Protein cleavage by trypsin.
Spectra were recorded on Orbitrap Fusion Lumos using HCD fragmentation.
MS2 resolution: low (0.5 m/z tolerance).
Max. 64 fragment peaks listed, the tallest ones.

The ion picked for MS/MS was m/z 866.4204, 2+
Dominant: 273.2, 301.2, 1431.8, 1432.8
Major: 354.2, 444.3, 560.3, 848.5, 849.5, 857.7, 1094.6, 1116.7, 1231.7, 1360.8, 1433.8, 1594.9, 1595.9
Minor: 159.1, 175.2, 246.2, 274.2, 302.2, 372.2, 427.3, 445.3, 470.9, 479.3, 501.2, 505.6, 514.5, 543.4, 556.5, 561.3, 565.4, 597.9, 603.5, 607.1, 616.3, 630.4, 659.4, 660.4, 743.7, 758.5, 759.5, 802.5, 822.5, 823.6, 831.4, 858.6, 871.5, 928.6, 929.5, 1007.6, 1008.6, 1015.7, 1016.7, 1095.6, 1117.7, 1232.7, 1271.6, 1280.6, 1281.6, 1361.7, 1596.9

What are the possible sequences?
HYAEDTSGLQSVPTAR
Match confidence: very high, 99%
Other contenders: none in contention

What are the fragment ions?
ion	m/z
y1	175.2
y2	246.2
a2	273.2
b2	301.2
b3-18	354.2
b3	372.2
y4-17 or y8-18(2+)	427.3
y4	444.3
y4 isotope	445.3
b4	501.2
y5	543.4
b5	616.3
y6	630.4
y7	758.5
y7 isotope	759.5
prec-18(2+)	857.7
y8	871.5
y9	928.6
y9 isotope	929.5
y10	1015.7
y10 isotope	1016.7
y11	1116.7
y11 isotope	1117.7
y12	1231.7
y12 isotope	1232.7
b12-17	1271.6
y13	1360.8
y13 isotope	1361.7
y14	1431.8
y14 isotope	1432.8
y15	1594.9
y15 isotope	1595.9